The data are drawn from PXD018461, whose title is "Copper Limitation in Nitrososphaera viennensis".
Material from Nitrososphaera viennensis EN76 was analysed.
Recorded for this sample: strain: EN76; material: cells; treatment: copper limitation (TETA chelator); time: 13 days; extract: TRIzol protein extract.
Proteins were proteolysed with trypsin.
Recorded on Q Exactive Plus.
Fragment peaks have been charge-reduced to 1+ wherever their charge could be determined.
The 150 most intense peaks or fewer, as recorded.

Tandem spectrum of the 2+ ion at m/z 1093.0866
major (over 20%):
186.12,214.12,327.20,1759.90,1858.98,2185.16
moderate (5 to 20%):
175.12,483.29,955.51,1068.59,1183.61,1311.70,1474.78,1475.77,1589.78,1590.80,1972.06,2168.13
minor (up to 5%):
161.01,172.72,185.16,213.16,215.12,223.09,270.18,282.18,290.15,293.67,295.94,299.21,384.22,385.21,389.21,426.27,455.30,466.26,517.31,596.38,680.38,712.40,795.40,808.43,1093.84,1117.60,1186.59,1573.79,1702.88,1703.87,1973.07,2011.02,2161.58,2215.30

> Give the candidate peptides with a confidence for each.
NVIVGLDYKDIFQYKVDR
Assignment confidence: firm

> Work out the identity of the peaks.
175.12 = y1; 185.16 = internal VI-28; 186.12 = a2; 213.16 = internal VI; 214.12 = b2; 215.12 = b2+i; 270.18 = internal IVG; 290.15 = y2; 299.21 = a3; 327.20 = b3; 385.21 = internal VGLD; 389.21 = y3; 426.27 = b4; 466.26 = b5-17; 483.29 = b5; 517.31 = y4; 596.38 = b6; 680.38 = y5; 795.40 = y12^2; 808.43 = y6; 955.51 = y7; 1068.59 = y8; 1117.60 = b10; 1183.61 = y9; 1311.70 = y10; 1474.78 = y11; 1475.77 = y11+i; 1589.78 = y12; 1702.88 = y13; 1759.90 = y14; 1858.98 = y15; 1972.06 = y16; 1973.07 = y16+i; 2185.16 = parent